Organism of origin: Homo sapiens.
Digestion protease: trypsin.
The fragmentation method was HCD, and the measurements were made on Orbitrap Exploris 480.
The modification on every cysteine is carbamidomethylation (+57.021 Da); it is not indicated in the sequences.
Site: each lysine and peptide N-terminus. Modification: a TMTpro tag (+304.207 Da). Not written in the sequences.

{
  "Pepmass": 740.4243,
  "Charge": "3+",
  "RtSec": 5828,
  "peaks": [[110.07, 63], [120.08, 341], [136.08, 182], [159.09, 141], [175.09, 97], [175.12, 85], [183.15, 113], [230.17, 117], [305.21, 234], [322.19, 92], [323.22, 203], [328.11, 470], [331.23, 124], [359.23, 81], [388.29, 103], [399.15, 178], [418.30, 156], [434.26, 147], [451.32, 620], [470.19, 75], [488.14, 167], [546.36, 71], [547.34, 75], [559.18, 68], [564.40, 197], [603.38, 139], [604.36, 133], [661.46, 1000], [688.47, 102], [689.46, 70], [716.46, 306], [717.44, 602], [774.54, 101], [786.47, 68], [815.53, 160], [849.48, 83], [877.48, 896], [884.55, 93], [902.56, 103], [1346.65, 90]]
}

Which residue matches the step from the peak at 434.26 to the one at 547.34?
A residue mass of 113.08, that of leucine or isoleucine (L/I), matches the observed gap of 113.08.

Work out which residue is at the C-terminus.
That is lysine (K).

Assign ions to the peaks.
y3 (661.46), b5 (877.48), y1 (451.32), b4 (717.44), internal PDD (328.11), whole tag (305.21), y2 (564.40), internal PDDA (399.15), internal CPDD (488.14), b1 (434.26), b3 (604.36), y3(2+) (331.23), y4 (774.54), b10 (1346.65), a5 (849.48), internal PDDAA (470.19), b2 (547.34)

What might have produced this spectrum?
ELGICPDDAAVIPIK, 99%

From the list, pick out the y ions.
y1, y2, y3 and y4.

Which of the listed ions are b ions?
b1, b2, b3, b4, b5 and b10.